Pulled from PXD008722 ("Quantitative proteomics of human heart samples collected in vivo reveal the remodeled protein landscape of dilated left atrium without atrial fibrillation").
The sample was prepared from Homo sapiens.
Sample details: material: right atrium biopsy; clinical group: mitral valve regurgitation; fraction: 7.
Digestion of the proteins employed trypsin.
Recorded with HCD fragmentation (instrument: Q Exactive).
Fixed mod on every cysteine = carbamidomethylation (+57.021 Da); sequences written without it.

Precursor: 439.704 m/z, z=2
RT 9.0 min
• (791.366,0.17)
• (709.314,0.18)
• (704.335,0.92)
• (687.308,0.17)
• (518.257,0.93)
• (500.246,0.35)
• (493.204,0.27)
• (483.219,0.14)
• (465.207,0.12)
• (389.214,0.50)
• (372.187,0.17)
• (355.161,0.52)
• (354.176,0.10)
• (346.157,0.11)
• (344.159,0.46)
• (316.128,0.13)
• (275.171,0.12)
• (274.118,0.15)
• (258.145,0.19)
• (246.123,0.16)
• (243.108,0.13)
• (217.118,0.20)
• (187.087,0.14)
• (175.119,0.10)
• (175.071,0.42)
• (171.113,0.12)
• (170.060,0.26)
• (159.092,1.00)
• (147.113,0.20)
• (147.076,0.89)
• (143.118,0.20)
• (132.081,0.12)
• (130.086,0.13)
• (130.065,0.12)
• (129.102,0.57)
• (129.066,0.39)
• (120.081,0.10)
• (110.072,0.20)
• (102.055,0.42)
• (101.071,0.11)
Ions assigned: {"147.113": "y1 +K", "275.171": "y2 +Q", "389.214": "y3 +N", "518.257": "y4 +E", "704.335": "y5 +W", "791.366": "y6 +S", "175.071": "b2 +SS", "129.102": "y1-H2O", "130.086": "y1-NH3", "258.145": "y2-NH3", "372.187": "y3-NH3", "500.246": "y4-H2O", "687.308": "y5-NH3", "344.159": "y5-NH3^2+", "147.076": "a2", "243.108": "internal NQ", "246.123": "internal SW-CO", "274.118": "internal SW", "316.128": "internal WE", "101.071": "imm(Q)", "102.055": "imm(E)", "159.092": "imm(W)"}
Likeliest peptide: SSWENQK 0.99
Elemental formula: C37H55N11O14 | Calculated mass: 877.3930 Da | Protein match: Nebulin-related-anchoring protein (NRAP, Q86VF7) | Position in protein: 788-794 | Species: Homo sapiens | Stretches of unproven order: none